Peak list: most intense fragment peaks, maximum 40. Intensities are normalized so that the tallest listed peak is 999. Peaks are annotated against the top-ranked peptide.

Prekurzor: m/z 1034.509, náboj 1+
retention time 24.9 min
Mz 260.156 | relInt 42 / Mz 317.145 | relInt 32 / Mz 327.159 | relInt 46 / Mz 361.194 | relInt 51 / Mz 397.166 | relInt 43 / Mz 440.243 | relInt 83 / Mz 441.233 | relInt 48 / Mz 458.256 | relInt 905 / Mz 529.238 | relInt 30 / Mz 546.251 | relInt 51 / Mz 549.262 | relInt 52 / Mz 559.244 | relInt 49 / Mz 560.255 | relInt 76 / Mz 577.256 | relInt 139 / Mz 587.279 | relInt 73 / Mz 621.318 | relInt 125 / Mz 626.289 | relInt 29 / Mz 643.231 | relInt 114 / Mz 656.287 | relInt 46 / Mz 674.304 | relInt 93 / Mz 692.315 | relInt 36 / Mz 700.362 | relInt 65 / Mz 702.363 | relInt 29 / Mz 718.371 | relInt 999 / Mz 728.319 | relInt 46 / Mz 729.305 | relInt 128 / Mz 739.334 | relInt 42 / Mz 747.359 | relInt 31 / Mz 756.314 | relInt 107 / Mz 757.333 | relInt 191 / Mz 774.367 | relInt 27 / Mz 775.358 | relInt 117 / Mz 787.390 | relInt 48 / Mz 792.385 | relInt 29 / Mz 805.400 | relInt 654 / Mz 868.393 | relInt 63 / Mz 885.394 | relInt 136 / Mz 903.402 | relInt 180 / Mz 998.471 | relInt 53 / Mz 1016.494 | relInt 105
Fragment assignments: y2+ +QL = 260.156, y3+ +T = 361.194, y4+ +P = 458.256, y5+ +Y = 621.318, y6+ +P = 718.371, y7+ +S = 805.400, b3+ +TQS = 317.145, b5+ +PY = 577.256, b6+ +P = 674.304, b7+ +T = 775.358, b8+ +Q = 903.402, y4-H2O+ = 440.243, y4-NH3+ = 441.233, y6-H2O+ = 700.362, y7-H2O+ = 787.390, b4-NH3+ = 397.166, b5-H2O+ = 559.244, b6-H2O+ = 656.287, b7-H2O+ = 757.333, b8-H2O+ = 885.394, a5+ = 549.262, a7+ = 747.359, precursor-H2O+ = 1016.494, int PTQ = 327.159, int PYPTQ = 587.279
Call: TQSPYPTQL
Probability correct: 0.99
Chemical formula: C46H71N11O16; Theoretical neutral mass: 1033.5080 Da; Matched intensity: 83%; Bonds covered: 7 of 8; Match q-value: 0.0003; Protein: ETS-related transcription factor Elf-1 (ELF1, P32519); Protein positions: 374-382; Taxon: Homo sapiens; Neutral mass: 1033.502 Da; Order not fixed by the main ion series: T1-Q2
Another precursor seems to contribute: MSSPCHIEM/1 at m/z 1034.40, with y4+ = 529.238, b6+ = 643.231, y6+ = 729.305, b7+ = 756.314

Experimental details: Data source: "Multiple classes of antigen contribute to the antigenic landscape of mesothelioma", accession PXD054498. Derived from Homo sapiens. Sample details: material: pleural effusion cells; clinical group: epithelioid malignant pleural mesothelioma; extract: HLA class I peptides (W6/32 immunoprecipitation). The samples were not digested with a protease. Measured on Bruker Daltonics timsTOF series.